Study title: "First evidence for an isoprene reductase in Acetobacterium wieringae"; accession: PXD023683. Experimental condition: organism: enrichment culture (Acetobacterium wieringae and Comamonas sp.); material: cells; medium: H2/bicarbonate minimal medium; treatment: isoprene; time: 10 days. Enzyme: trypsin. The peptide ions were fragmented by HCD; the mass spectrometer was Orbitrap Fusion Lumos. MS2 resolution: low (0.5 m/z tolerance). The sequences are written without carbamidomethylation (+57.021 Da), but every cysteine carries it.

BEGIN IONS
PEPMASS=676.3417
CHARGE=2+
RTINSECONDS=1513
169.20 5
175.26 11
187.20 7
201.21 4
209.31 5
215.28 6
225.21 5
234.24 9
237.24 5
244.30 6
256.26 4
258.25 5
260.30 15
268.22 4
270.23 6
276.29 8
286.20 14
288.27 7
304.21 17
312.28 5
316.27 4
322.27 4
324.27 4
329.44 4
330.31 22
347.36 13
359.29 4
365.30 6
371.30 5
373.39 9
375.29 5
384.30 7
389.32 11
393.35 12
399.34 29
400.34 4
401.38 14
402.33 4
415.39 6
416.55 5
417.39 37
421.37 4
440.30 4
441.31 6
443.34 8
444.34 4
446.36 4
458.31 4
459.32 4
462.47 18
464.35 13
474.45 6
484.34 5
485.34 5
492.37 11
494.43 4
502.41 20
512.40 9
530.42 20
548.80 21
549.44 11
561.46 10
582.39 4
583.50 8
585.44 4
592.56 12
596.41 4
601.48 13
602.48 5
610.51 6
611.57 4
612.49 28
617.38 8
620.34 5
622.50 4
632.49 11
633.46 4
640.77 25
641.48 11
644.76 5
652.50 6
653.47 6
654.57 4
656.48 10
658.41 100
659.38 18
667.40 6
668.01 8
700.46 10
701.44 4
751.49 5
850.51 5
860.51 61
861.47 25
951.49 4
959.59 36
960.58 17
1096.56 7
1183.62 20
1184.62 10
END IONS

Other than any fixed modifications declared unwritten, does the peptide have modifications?
No, there is none to report.

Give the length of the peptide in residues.
Its length is 12 residues.

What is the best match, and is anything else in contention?
- APSHVCVVTPER (confidence 0.99)

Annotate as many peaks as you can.
175.26 [y1 +R], 304.21 [y2 +E], 401.38 [y3 +P], 502.41 [y4 +T], 601.48 [y5 +V], 700.46 [y6 +V], 860.51 [y7 +C], 959.59 [y8 +V], 548.80 [y9++ +H], 1183.62 [y10 +S], 592.56 [y10++], 169.20 [b2 +AP], 256.26 [b3 +S], 393.35 [b4 +H], 492.37 [b5 +V], 652.50 [b6 +C], 751.49 [b7 +V], 850.51 [b8 +V], 951.49 [b9 +T], 286.20 [y2-H2O], 384.30 [y3-NH3], 484.34 [y4-H2O], 375.29 [b4-H2O], 474.45 [b5-H2O], 365.30 [a4], 464.35 [a5], 402.33 [y3 isotope], 602.48 [y5 isotope], 701.44 [y6 isotope], 861.47 [y7 isotope], 960.58 [y8 isotope], 1184.62 [y10 isotope]